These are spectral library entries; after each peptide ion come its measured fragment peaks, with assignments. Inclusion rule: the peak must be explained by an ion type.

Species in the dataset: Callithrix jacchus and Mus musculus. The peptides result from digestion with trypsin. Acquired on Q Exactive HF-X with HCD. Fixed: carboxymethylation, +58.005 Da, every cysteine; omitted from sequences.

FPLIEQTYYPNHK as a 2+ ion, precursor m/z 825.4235
[120.081:72] <immonium F>
[129.102:32] <y1-H2O>
[136.076:19] <immonium Y>
[147.113:20] <y1>
[183.149:34] <int PL-CO>
[199.180:17] <int LI-CO>
[211.144:56] <int PL>
[217.134:63] <a2>
[227.175:19] <int LI>
[245.128:80] <b2>
[266.160:17] <y2-H2O>
[284.171:29] <y2>
[324.227:30] <int PLI>
[358.212:76] <b3>
[443.301:30] <a4>
[471.298:22] <b4>
[478.240:30] <y4-NH3>
[495.267:100] <y4>
[658.330:24] <y5>
[821.391:18] <y6>
[922.440:31] <y7>
[1050.496:22] <y8>
[1161.520:14] <y9-H2O>
[1179.536:54] <y9>
[1292.624:29] <y10>
Confidence in the match: 99%

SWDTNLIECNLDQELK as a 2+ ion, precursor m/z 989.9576
[147.112:13] <y1>
[159.092:11] <immonium W>
[216.098:15] <int TN>
[217.082:21] <int DT>
[228.134:8] <int NL>
[246.123:52] <a2>
[260.196:16] <y2>
[274.118:55] <b2>
[313.113:9] <int DTN-H2O>
[329.182:12] <int TNL>
[331.122:15] <int DTN>
[371.228:8] <y3-H2O>
[389.144:28] <b3>
[389.236:11] <y3>
[444.210:19] <int DTNL>
[472.183:12] <b4-H2O>
[490.193:14] <b4>
[500.270:12] <y4-NH3>
[517.296:28] <y4>
[586.226:13] <b5-H2O>
[587.208:22] <b5-NH3>
[632.324:23] <y5>
[699.310:15] <b6-H2O>
[700.293:14] <b6-NH3>
[717.318:23] <b6>
[859.447:13] <y7>
[1020.462:43] <y8>
[1131.498:15] <y9-H2O>
[1149.505:100] <y9>
[1262.591:88] <y10>
[1375.672:26] <y11>
[1489.714:18] <y12>
[1590.767:10] <y13>
[1705.801:14] <y14>
Confidence in the match: 99%

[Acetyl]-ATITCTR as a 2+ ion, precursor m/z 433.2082
[74.060:57] <immonium T>
[86.060:10] <a1>
[86.097:100] <immonium L/I>
[114.055:10] <b1>
[175.119:11] <y1>
[197.092:13] <b2-H2O>
[215.103:24] <b2>
[259.138:8] <y2-NH3>
[276.167:7] <y2>
[310.175:10] <b3-H2O>
[437.179:12] <y3>
[538.229:79] <y4>
[651.311:8] <y5>
Confidence in the match: 99%